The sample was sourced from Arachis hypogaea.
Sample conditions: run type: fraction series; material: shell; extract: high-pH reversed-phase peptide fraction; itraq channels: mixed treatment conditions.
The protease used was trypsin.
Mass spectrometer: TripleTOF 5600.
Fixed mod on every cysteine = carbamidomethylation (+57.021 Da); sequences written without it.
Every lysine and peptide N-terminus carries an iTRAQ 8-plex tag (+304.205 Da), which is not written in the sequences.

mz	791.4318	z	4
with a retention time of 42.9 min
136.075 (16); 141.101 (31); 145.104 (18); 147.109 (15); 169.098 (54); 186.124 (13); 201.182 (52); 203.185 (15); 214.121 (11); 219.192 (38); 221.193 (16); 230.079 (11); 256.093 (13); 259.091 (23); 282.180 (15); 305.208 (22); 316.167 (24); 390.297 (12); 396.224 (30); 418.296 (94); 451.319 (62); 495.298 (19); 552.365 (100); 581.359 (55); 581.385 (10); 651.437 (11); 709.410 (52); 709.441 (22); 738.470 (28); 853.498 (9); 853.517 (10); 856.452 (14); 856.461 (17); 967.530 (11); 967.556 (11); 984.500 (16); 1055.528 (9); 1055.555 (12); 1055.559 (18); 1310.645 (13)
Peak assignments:
| m/z | ion |
|---|---|
| 552.365 | y2 |
| 418.296 | b1 |
| 451.319 | y1 |
| 581.359 | b2 |
| 169.098 | PA internal |
| 709.410 | b3 |
| 141.101 | PA-CO internal |
| 396.224 | PAIN internal |
| 738.470 | y4 |
| 316.167 | FPA internal |
| 136.075 | immonium Y |
| 984.500 | b5 |
| 282.180 | PAI internal |
| 856.452 | b4 |
| 1310.645 | b9-H2O |
| 1055.555 | b6 |
| 390.297 | a1 |
| 230.079 | ND internal |
| 967.530 | y6 |
| 651.437 | y3 |
| 853.498 | y5 |
Putative peptide: LYQM(+15.99)QAN(+0.98)GTLLFPAINVNDSVTK - more likely than not, 75%; else LYQM(+15.99)QANGTLLFPAINVNDSVTK with an M+1 precursor - less likely, 5%; else LYQM(+15.99)QANGTLLFPAIN(+0.98)VNDSVTK - less likely, 5%
Protein match: Adenosylhomocysteinase (Ahy_B03g061767, A0A444ZRU7); Position in protein: 213-235; Species: Arachis hypogaea; Neutral mass: 3161.698 Da